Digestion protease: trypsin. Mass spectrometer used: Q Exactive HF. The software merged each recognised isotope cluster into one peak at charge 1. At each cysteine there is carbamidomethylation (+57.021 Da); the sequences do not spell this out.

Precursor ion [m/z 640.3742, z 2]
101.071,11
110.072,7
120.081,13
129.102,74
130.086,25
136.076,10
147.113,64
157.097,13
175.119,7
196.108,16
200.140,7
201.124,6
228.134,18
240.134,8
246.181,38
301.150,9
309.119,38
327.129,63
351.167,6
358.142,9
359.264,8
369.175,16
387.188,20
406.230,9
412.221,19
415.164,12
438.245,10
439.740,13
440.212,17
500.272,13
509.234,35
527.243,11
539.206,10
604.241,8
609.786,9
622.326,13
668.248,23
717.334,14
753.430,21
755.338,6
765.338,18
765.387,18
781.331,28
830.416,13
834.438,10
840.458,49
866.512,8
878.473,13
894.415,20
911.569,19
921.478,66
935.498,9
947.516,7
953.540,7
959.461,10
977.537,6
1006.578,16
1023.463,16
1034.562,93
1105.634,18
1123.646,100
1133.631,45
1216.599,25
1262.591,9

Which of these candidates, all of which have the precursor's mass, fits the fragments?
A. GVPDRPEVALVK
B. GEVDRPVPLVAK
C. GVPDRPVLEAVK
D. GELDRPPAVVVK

Choice A (GVPDRPEVALVK).

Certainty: 99%
Assignments:
- a(2)+, 129.10
- y(1)-NH3+, 130.09
- y(1)+, 147.11
- b(2)+, 157.10
- y(2)+, 246.18
- b(4)-H2O+, 351.17
- y(3)+, 359.26
- b(4)+, 369.18
- b(6)+, 622.33
- y(8)+, 911.57
- b(9)+, 921.48
- b(10)+, 1034.56
- y(10)-H2O+, 1105.63
- y(10)+, 1123.65
- b(11)+, 1133.63